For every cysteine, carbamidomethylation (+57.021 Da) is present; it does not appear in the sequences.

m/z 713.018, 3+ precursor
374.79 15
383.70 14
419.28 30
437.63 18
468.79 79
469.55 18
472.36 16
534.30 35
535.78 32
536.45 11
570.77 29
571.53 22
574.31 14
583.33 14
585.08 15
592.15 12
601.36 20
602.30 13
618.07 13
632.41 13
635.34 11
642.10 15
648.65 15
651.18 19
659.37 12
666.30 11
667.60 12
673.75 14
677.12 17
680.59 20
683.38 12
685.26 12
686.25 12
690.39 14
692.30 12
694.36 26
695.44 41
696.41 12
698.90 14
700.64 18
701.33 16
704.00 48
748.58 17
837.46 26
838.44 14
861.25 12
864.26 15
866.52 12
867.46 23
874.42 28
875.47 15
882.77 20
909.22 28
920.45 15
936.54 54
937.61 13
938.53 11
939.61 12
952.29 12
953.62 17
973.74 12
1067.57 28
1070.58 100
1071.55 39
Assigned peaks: 383.70: b7++, 419.28: b8++, 468.79: b9++, 534.30: b10++ or b5-H2O, 535.78: y9++, 601.36: y10++, 632.41: b12++, 635.34: b6-H2O, 837.46: b8, 874.42: y7, 875.47: y7 13C, 936.54: b9, 937.61: b9 13C, 1067.57: b10, 1070.58: y9, 1071.55: y9 13C
Likeliest peptide: HN[Deamidated]ADLTIAVMPVPWEEASR [0.90]
Chemical formula: C94H145N25O30S | Monoisotopic mass: 2136.0310 Da | Backbone bonds with an ion: 5 of 18 | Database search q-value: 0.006 | Neutral mass: 2136.032 Da

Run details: Protease used: trypsin. MS2 resolution: low (0.5 m/z tolerance).